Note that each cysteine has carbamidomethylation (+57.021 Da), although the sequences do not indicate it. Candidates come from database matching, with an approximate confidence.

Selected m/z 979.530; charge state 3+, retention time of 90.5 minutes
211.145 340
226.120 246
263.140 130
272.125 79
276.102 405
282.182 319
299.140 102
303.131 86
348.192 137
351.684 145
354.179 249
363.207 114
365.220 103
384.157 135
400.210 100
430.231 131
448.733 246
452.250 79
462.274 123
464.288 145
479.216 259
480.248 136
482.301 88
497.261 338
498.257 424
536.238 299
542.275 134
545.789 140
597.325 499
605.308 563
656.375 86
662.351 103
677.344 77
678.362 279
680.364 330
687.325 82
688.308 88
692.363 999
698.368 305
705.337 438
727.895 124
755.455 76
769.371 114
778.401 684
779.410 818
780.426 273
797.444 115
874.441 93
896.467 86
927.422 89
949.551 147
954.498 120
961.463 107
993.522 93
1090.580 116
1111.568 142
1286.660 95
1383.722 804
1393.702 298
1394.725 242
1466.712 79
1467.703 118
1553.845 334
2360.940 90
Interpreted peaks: y5 430.231, y14 1286.660, y15 +P 1383.722, y15++ 692.363, b8 605.308, b11 +PPP 896.467, b12 +P 993.522, b13 +P 1090.580, b18 1553.845, int PGA 226.120, int APPP 363.207, int PPAV 365.220, int PPSAV 452.250, int PPPAV 462.274, int PPAVV 464.288
Suggested sequence: APPGGPGAPPPPPPPAVVPPSAVTTDGKPATAA
Certainty: 0.60
Next best: other (prob. 0.40)

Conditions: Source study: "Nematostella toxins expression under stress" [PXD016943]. Organism of origin: Nematostella vectensis. The sample was digested using trypsin. Mass spectrometer Q Exactive, fragmentation HCD.